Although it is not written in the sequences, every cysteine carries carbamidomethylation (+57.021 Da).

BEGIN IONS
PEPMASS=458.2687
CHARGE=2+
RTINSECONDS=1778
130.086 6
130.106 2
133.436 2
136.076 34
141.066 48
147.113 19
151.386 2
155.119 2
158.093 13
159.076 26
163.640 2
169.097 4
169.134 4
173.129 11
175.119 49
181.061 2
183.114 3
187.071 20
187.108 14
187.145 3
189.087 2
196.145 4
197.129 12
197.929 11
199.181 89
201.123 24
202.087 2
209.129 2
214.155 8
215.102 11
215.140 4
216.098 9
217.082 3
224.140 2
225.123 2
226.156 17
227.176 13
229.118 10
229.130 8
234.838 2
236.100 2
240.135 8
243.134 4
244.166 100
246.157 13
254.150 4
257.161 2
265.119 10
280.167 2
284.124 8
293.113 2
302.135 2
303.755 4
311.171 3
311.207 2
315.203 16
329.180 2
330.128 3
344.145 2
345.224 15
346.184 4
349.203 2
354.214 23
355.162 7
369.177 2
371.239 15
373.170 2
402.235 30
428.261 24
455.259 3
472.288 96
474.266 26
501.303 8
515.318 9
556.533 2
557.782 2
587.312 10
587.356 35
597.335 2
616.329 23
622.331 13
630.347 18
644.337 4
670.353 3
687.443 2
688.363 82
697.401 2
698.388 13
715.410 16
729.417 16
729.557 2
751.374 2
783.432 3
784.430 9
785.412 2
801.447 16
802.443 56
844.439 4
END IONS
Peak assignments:
175.119: y1
246.157: y2
345.224: y3
474.266: y4
587.356: y5
715.410: y6
802.443: y7
201.123: b2
329.180: b3
158.093: y1-NH3
229.130: y2-NH3
697.401: y6-H2O
698.388: y6-NH3
349.203: y6-H2O^2+
784.430: y7-H2O
785.412: y7-NH3
183.114: b2-H2O
311.171: b3-H2O
173.129: a2
Peptide candidates:
1. ISQLEVAR: 99%
Explained intensity: 23% | Bonds covered: 7 of 7 | Protein: Moesin (MSN, A0A3Q2HM18) | Position in protein: 432-439 | Observed mass: 914.523 Da
Probable co-eluting peptide: ADIDVSAPK [z=2] - y1 147.113, b2 187.071, y2 244.166, y3 315.203, y4 402.235, y5 501.303, y6 616.329, y7 729.417, y8 844.439

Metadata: Sample source (organism): Equus caballus. Sample details: material: dental pulp of cheek tooth; extract: guanidine hydrochloride extract. enzyme=trypsin. What were the spectra measured on? Q Exactive HF.